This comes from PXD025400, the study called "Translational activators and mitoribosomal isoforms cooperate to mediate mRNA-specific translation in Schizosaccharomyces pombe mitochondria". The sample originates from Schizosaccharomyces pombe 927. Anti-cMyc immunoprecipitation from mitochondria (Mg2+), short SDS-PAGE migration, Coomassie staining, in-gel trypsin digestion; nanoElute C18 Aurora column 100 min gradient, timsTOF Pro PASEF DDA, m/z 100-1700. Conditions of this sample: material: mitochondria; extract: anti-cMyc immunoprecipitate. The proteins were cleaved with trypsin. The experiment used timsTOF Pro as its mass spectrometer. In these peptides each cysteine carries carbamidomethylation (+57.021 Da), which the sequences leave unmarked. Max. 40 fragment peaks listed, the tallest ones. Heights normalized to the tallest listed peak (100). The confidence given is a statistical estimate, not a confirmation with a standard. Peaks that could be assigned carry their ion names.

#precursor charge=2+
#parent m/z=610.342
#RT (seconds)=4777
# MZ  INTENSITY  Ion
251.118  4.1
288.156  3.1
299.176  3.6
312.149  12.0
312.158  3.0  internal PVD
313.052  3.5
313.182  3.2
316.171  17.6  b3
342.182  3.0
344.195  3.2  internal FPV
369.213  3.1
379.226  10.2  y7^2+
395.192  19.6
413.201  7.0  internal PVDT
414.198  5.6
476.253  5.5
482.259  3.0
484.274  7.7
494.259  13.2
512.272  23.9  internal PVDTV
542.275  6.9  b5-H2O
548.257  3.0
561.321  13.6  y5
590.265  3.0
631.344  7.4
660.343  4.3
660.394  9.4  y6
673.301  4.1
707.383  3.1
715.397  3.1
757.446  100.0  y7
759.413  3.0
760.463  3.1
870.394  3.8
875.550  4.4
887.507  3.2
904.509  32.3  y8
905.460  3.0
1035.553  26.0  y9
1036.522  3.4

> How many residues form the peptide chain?
Residue count: 11.

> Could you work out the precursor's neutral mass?
1218.669 Da, where the mass equals 2 times (m/z − 1.00728).

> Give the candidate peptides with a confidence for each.
AIMFPVDTVVK
Match confidence: firm
Alternatives: nothing close

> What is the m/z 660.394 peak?
At m/z 660.394: y6, corresponding to the last 6 residues (VDTVVK), charge 1+.